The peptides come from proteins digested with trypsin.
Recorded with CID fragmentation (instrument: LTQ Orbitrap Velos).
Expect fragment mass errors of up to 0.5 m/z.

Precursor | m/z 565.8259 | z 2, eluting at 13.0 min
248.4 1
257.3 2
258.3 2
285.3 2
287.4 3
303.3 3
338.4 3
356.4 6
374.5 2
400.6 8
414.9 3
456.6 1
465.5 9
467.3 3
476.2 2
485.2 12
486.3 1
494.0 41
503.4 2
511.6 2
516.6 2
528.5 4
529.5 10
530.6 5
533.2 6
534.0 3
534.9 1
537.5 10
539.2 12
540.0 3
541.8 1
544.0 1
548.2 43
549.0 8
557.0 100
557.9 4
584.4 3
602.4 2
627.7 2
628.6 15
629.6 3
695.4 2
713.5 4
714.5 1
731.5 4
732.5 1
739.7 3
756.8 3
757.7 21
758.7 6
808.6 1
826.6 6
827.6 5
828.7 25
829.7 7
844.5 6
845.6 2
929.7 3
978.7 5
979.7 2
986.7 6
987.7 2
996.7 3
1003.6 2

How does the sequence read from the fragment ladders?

Precursor (2+) at m/z 565.8259: neutral mass 1129.637 Da.

y ions: C-terminus first, starting mass water plus a proton (19.018):
y2 287.4: +268.4 = a gap that could be H + M
y3 400.6: +113.2 = L/I
y4 529.5: +128.9 = E
y5 628.6: +99.1 = V
y6 757.7: +129.1 = E
y7 828.7: +71.0 = A
y8 929.7: +101.0 = T
y9 986.7: +57.0 = G
Interval from the last y ion to the full peptide (MH+): 143.9 = a gap that could be G + S

From a start of one proton (1.007), the b ions read from the N-terminal end:
b(n) 303.3: +302.3 = a stretch of undetermined residues
b(n) 503.4: +200.1 = a gap that could be A + E, or L/I + S, or T + V
b(n) 602.4: +99.0 = V
b(n) 731.5: +129.1 = E
b(n) 844.5: +113.0 = L/I
b(n) 978.7: +134.2 = a stretch of undetermined residues
From the final b ion to the whole peptide (MH+ minus water): 133.9 = a stretch of undetermined residues

Sequence with mass gaps: [gap 143.9]GTAEVEL[gap 134.2][gap 133.9]. Leu and Ile weigh the same, so both are written L.

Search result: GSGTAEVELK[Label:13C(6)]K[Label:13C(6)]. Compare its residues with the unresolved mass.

- GS: calculated 144.053, observed 143.9
- K[Label:13C(6)]: calculated 134.115, observed 134.2
- K[Label:13C(6)]: calculated 134.115, observed 133.9
Total: 1129.638 Da calculated, 1129.637 Da from the precursor.

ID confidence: almost certain
Assignments:
precursor-H2O^2+	557.0
y9^2+	494.0
y7	828.7
y6	757.7
y5	628.6
y9-H2O^2+ or b6-H2O	485.2
y4	529.5
y10^2+	537.5
y8^2+	465.5
y3	400.6
y7 13C	829.7
b5-H2O	356.4
b9-H2O	826.6
b9	844.5
y6 13C	758.7
y9	986.7
b10	978.7
b8-H2O	713.5
b8	731.5
b7-H2O	584.4
y2	287.4
y7^2+	414.9
b4	303.3
y8	929.7
y5 13C	629.6
y6-H2O	739.7
b4-H2O	285.3
b10 13C	979.7
b7	602.4
y9 13C	987.7
b9 13C	845.6
b6	503.4
b8-H2O 13C	714.5
b8 13C	732.5